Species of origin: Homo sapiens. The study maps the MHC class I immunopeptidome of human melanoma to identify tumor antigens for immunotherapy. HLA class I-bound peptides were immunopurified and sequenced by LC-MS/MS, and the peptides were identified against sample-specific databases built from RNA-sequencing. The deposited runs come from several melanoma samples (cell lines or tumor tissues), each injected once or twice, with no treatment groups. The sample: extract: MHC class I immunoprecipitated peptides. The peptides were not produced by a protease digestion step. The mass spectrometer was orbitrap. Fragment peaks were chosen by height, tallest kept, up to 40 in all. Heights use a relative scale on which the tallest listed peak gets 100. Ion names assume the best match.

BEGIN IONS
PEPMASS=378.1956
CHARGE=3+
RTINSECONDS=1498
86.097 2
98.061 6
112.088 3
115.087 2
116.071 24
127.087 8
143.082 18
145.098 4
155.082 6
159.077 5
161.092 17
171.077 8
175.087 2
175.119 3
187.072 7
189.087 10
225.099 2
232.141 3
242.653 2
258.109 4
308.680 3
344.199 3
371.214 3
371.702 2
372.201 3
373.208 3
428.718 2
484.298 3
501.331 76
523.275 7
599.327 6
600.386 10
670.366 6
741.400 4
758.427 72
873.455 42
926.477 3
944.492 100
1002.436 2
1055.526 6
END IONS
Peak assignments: 175.12 = y1 +R, 232.14 = y2 +G, 501.33 = y4 +LR, 308.68 = y5++ +D, 344.20 = y6++ +A, 758.43 = y7 +A, 873.46 = y8 +D, 944.49 = y9 +A, 523.28 = y10++ +T, 189.09 = b2 +ST, 371.21 = y3-NH3, 484.30 = y4-NH3, 242.65 = y4-NH3++, 599.33 = y5-NH3, 670.37 = y6-NH3, 741.40 = y7-NH3, 428.72 = y8-NH3++, 926.48 = y9-H2O, 171.08 = b2-H2O, 161.09 = a2, 115.09 = int(AA-CO), 143.08 = int(AA), 159.08 = int(AD-CO), 187.07 = int(AD), 258.11 = int(ADA), 86.10 = immonium L/I, 112.09 = immonium R-NH3
Peptide: STADAADLRGR
Confidence in the match: 99%
PTMs: none
Monoisotopic mass: 1131.5632 Da
Precursor error: +1.5 ppm
Source protein: Serine/threonine-protein phosphatase 6 regulatory ankyrin repeat subunit C (ANKRD52, Q8NB46)
Protein's organism: Homo sapiens
Observed mass: 1131.565 Da